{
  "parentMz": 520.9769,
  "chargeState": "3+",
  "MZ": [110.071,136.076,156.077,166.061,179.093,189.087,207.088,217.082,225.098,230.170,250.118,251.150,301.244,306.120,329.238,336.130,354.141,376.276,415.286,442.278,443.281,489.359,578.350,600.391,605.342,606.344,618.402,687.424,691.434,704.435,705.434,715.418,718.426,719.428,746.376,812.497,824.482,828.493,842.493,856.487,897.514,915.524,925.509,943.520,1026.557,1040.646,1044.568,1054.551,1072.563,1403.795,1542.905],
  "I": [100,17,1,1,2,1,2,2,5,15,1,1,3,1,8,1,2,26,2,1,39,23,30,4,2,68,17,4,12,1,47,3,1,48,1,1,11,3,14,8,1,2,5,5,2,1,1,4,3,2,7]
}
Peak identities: 376.28 y1 +K(tmt), 489.36 y2 +I, 618.40 y3 +E, 705.43 y4 +S, 842.49 y5 +H, 329.24 b1 +(tmt)-V, 443.28 b2 +N, 606.34 b3 +Y, 719.43 b4 +L, 856.49 b5 +H, 943.52 b6 +S, 1072.56 b7 +E, 600.39 y3-18, 687.42 y4-18, 824.48 y5-18, 925.51 b6-18, 1054.55 b7-18, 301.24 a1, 415.29 a2, 578.35 a3, 691.43 a4, 828.49 a5, 915.52 a6, 1044.57 a7, 189.09 int. SE-28, 207.09 int. HS-18, 217.08 int. SE, 225.10 int. HS, 251.15 int. LH, 336.13 int. HSE-18, 354.14 int. HSE, 110.07 immonium H, 136.08 immonium Y, 230.17 cleaved tag
Call: (tmt)-VNYLHSEIK(tmt)
Confidence: confident, 99%
Modifications: a TMT 6/10/11-plex tag on the N-terminus and a TMT 6/10/11-plex tag on K9
Molecular formula: C66[13C]8H119N15[15N]2O19
Backbone bonds with an ion: 8 of 8
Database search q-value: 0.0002
Source protein: UvrABC system protein B (uvrB, P67424)
Taxon: Staphylococcus aureus

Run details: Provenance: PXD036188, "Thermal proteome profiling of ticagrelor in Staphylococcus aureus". In terms of species, the sample is from Staphylococcus aureus. Sample conditions: tmt mix: ticagrelor doses and temperatures (2D thermal proteome profiling). The protease here was trypsin. The instrument used was Q Exactive.